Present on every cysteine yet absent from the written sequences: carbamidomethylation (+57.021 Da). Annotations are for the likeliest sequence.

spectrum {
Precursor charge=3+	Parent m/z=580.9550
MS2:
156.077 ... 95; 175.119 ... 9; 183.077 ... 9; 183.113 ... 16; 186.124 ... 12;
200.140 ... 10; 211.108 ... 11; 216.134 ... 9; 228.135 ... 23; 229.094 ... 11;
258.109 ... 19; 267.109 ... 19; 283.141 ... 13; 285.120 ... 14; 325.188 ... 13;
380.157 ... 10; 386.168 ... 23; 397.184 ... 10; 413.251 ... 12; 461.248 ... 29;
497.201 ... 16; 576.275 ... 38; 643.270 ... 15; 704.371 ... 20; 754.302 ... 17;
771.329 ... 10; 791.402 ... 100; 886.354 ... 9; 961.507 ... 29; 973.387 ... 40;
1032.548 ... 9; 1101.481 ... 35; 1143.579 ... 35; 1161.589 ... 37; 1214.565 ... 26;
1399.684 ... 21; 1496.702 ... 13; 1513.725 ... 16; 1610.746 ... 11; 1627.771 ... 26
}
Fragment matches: 156.077 [y1]; 285.120 [y2]; 386.168 [y3]; 643.270 [y5]; 771.329 [y6]; 886.354 [y7]; 973.387 [y8]; 1101.481 [y9]; 1214.565 [y10]; 1399.684 [y12]; 1513.725 [y13]; 1627.771 [y14]; 228.135 [b2]; 267.109 [y2-H2O]; 497.201 [y4-NH3]; 754.302 [y6-NH3]; 1496.702 [y13-NH3]; 1610.746 [y14-NH3]; 211.108 [b2-NH3]; 200.140 [a2]; 186.124 [internal GK]; 216.134 [internal KS]; 229.094 [internal NN]; 258.109 [internal QE]; 413.251 [internal NGKL]
Hits:
  INNGKLKSDQEQTEH: confident, 99%
Chemical formula: C71H117N23O28
Theoretical neutral mass: 1739.8438 Da
Explained intensity: 58%
Bond coverage: 12 of 14
Protein's organism: Caenorhabditis elegans
Measured neutral mass: 1739.843 Da
Order taken from the database: G4-K5, E11-Q12

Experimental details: The origin of the sample is Caenorhabditis elegans. The sample: strain: syp-4::ha(ie29); gfp::cosa-1(meIs8); genotype: HA-tagged SYP-4, GFP-tagged COSA-1; material: meiotic nuclei from germline; time: young adult (48 hours after L1); medium: peptone-enriched nematode growth medium with E. coli OP50; treatment: bait: anti-HA antibody (SYP-4::HA); extract: anti-HA immunoprecipitation, in-gel digestion. Protease for the digest: chymotrypsin.